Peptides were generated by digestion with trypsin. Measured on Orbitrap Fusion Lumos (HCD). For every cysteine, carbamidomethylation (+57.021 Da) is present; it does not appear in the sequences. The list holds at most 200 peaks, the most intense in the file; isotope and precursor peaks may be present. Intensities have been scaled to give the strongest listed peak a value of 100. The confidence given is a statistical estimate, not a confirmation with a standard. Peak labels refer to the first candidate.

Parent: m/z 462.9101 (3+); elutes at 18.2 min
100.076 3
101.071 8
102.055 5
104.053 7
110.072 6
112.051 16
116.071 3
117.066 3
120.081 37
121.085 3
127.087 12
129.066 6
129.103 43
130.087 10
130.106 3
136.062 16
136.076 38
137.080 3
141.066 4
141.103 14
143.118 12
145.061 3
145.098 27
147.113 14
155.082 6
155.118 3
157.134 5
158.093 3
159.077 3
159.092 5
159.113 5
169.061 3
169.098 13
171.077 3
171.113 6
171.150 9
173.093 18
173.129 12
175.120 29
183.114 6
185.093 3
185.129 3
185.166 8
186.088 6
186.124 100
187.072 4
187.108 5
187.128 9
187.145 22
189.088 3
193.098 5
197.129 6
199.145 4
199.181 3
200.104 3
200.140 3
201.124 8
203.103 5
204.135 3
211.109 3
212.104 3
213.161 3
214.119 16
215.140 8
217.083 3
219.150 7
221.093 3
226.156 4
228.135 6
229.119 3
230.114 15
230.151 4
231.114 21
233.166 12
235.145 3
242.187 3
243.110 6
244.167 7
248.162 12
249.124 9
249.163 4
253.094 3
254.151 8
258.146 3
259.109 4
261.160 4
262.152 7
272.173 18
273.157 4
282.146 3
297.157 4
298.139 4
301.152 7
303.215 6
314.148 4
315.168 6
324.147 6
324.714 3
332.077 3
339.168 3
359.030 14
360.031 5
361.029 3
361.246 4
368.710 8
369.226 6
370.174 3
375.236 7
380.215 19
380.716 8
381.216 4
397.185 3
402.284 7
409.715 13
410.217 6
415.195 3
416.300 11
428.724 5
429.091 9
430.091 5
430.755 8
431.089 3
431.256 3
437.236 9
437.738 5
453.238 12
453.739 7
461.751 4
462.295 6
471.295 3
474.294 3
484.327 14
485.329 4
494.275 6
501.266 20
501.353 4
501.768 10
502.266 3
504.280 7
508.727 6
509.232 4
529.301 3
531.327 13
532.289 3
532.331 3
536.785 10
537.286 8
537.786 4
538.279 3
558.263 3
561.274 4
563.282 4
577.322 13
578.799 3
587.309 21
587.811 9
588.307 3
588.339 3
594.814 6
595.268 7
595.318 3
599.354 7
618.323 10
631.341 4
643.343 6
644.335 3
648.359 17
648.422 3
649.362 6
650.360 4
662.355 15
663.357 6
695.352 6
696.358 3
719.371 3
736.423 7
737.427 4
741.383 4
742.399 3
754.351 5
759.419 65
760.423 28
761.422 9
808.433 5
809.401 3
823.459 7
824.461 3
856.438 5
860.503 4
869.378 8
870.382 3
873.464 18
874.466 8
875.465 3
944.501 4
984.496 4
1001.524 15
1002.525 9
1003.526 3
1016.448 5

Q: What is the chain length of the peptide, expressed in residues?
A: It has 13 residues.

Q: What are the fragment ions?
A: 104.053 = imm. M, 158.093 = y1-17, 175.120 = y1, 186.124 = a2, 187.128 = a2 iso1, 200.104 = int(AGA), 200.140 = y3-17^2, 212.104 = int(TAG-18), 214.119 = b2, 230.114 = int(TAG), 243.110 = int(GAN), 297.157 = b3-18, 298.139 = b3-17, 301.152 = int(TAGA), 303.215 = y2, 314.148 = int(AGAN), 315.168 = b3, 380.215 = y6^2, 380.716 = y6^2 iso1, 381.216 = y6^2 iso2, 416.300 = y3, 428.724 = y7-17^2, 437.236 = y7^2, 437.738 = y7^2 iso1, 501.266 = y9^2, 501.768 = y9^2 iso1, 502.266 = y9^2 iso2, 531.327 = y4, 532.331 = y4 iso1, 536.785 = y10^2, 537.286 = y10^2 iso1, 537.786 = y10^2 iso2, 578.799 = y11-17^2, 587.309 = y11^2, 587.811 = y11^2 iso1, 742.399 = y6-17, 759.419 = y6, 760.423 = y6 iso1, 761.422 = y6 iso2, 856.438 = y7-17, 873.464 = y7, 874.466 = y7 iso1, 875.465 = y7 iso2, 944.501 = y8, 984.496 = y9-17, 1001.524 = y9, 1002.525 = y9 iso1, 1003.526 = y9 iso2

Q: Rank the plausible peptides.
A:
- NVTAGANPMDLKR 99%
Apparently also in the isolation window: ATVVFDTDEHPR (3+), giving 173.093 = b2, 272.173 = y2, 538.279 = y4, 754.351 = y6, 869.378 = y7, 1016.448 = y8